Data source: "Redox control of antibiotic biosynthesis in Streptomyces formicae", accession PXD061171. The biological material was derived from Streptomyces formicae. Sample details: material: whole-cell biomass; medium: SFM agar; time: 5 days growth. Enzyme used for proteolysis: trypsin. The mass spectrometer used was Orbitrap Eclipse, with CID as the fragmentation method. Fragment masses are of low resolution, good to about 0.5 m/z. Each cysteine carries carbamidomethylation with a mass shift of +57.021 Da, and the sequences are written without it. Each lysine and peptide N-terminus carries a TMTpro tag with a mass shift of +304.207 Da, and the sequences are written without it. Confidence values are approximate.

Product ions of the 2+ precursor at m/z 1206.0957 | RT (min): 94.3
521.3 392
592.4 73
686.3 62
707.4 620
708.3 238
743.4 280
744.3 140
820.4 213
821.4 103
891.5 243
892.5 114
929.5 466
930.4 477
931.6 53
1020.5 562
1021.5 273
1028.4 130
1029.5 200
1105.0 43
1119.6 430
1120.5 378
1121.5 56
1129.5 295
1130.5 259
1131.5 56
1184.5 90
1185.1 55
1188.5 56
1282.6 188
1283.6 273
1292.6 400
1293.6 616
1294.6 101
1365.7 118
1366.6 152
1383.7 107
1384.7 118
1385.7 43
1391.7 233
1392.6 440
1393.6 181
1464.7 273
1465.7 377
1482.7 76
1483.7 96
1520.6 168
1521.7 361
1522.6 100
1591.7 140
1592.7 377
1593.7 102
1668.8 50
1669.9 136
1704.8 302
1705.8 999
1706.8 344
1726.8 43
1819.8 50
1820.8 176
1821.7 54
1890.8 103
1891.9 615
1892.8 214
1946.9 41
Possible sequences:
* TDADLAEVYTVWGGYAYGR (99%)
Modified residues: only the fixed ones | Elemental formula: C104[13C]7H160N24[15N]2O34 | Calculated mass: 2410.1766 Da | Mass error: +0.1 ppm | Intensity explained: 51% | Bond coverage: 12 of 18 | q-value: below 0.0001
Ion assignments:
521.3 392 b2
592.4 73 b3
686.3 62 y6
707.4 620 b4
708.3 238 b4 M+1
743.4 280 y7
744.3 140 y7 M+1
820.4 213 b5
821.4 103 b5 M+1
891.5 243 b6
892.5 114 b6 M+1
929.5 466 y8
930.4 477 unassigned
931.6 53 unassigned
1020.5 562 b7
1021.5 273 b7 M+1
1028.4 130 y9
1029.5 200 unassigned
1105.0 43 unassigned
1119.6 430 b8
1120.5 378 b8 M+1
1121.5 56 unassigned
1129.5 295 y10
1130.5 259 y10 M+1
1131.5 56 unassigned
1184.5 90 unassigned
1185.1 55 unassigned
1188.5 56 unassigned
1282.6 188 b9
1283.6 273 unassigned
1292.6 400 y11
1293.6 616 unassigned
1294.6 101 unassigned
1365.7 118 b10-H2O
1366.6 152 unassigned
1383.7 107 b10
1384.7 118 unassigned
1385.7 43 unassigned
1391.7 233 y12
1392.6 440 unassigned
1393.6 181 unassigned
1464.7 273 b11-H2O
1465.7 377 unassigned
1482.7 76 b11
1483.7 96 unassigned
1520.6 168 y13
1521.7 361 unassigned
1522.6 100 unassigned
1591.7 140 y14
1592.7 377 unassigned
1593.7 102 unassigned
1668.8 50 b12
1669.9 136 unassigned
1704.8 302 y15
1705.8 999 unassigned
1706.8 344 unassigned
1726.8 43 unassigned
1819.8 50 y16
1820.8 176 unassigned
1821.7 54 unassigned
1890.8 103 y17
1891.9 615 unassigned
1892.8 214 unassigned
1946.9 41 unassigned